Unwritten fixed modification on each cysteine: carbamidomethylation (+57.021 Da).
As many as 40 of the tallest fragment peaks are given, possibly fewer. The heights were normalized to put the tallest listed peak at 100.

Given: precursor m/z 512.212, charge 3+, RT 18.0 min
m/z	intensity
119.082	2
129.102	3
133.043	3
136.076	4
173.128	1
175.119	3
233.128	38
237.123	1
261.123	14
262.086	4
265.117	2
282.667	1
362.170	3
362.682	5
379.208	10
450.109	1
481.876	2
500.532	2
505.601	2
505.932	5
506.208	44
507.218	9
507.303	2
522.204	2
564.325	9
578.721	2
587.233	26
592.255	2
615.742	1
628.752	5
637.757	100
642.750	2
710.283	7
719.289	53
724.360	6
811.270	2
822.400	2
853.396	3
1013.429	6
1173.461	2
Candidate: PYTCCECGKGFR [confident]
Mods: only the fixed ones
Explained intensity: 93%
Bond coverage: 10 of 11
Order not fixed by the main ion series: G10-F11
What each peak is: 175.119 y1; 379.208 y3; 507.303 y4; 564.325 y5; 282.667 y5^2; 724.360 y6; 362.682 y6^2; 853.396 y7; 1013.429 y8; 507.218 y8^2; 1173.461 y9; 587.233 y9^2; 637.757 y10^2; 719.289 y11^2; 261.123 b2; 362.170 b3; 522.204 b4; 811.270 b6; 628.752 y10-18^2; 710.283 y11-18^2; 233.128 a2; 506.208 precursor-18^3; 237.123 internal-YT-28; 262.086 internal-TC; 265.117 internal-YT; 450.109 internal-CCE; 133.043 immonium C(cam); 136.076 immonium Y

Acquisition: Sample details: run type: standard. The method of fragmentation was HCD. The peptides are synthetic standards.